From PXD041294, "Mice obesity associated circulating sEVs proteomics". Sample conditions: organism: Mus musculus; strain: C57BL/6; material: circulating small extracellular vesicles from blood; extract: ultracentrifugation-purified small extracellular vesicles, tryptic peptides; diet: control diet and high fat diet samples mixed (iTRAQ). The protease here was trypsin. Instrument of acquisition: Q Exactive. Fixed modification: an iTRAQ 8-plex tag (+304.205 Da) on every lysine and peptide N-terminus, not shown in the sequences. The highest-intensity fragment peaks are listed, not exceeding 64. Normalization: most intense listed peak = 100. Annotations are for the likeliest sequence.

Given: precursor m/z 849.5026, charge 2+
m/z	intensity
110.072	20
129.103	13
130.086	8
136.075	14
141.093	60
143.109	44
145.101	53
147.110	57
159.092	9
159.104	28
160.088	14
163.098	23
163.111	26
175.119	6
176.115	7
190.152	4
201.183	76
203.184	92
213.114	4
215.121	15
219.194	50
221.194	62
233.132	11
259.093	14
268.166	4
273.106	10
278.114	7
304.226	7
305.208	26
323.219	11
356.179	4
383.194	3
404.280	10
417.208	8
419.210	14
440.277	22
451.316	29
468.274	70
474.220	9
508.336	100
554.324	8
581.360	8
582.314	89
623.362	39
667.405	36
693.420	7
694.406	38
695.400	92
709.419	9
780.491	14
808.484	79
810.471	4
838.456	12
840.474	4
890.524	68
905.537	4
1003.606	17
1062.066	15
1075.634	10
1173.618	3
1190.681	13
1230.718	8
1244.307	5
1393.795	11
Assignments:
y1+ +K	451.316
y2+ +G	508.336
y3+ +D	623.362
y4+ +A	694.406
y6+ +PV	890.524
y7+ +L	1003.606
y9+ +NI	1230.718
b1+ +Y	468.274
b2+ +N	582.314
b3+ +I	695.400
b4+ +L	808.484
b5+ +P	905.537
b7+ +VA	1075.634
b8+ +D	1190.681
a1+	440.277
a2+	554.324
a3+	667.405
a4+	780.491
internal PVA	268.166
internal PVAD	383.194
immonium Y	136.075
tag ion	305.208
Best match: YNILPVADGK (99%)
Formula: C64[13C]14H128N18[15N]2O21 | Precursor mass error: -3.9 ppm | Bond coverage: 9 of 9 | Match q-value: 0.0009